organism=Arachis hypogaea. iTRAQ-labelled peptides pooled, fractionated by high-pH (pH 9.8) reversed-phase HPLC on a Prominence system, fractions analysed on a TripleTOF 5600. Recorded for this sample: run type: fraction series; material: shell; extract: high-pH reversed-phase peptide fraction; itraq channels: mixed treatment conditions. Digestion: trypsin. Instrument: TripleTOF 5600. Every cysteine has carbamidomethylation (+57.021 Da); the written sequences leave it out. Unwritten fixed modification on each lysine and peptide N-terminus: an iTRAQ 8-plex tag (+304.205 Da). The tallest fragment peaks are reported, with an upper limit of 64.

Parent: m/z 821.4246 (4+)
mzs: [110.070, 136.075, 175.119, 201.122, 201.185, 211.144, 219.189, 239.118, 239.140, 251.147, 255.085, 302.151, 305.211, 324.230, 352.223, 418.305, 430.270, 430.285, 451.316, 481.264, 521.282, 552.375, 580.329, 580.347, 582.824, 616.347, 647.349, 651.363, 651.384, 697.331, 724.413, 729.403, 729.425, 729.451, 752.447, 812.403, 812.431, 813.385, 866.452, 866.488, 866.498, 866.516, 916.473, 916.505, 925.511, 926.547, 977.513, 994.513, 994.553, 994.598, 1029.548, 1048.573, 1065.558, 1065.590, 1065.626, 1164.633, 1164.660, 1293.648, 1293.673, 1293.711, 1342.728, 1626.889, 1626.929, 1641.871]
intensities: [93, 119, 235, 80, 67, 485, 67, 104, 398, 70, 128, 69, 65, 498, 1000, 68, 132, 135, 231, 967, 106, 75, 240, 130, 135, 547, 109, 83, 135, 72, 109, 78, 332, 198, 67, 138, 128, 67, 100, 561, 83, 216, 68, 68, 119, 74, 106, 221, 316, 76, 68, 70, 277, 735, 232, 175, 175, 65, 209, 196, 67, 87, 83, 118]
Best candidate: TDYQLIDISEDGFVSLLTEN[+0.9840]GN[+0.9840]TK
Conf.: less likely
Close rivals: TDYQLIDISEDGFVSLLTENGN[+0.9840]TK with an M+1 precursor - less likely
The 1 Da shift has two readings: isotope or deamidation.
Measured neutral mass: 3281.669 Da
Fragment matches (first sequence): 451.316: y1 | 552.375: y2 | 724.413: y4 | 1065.558: y17^2+ | 521.282: b2 | 812.403: b4 | 925.511: b5 | 136.075: imm. Y | 305.211: whole tag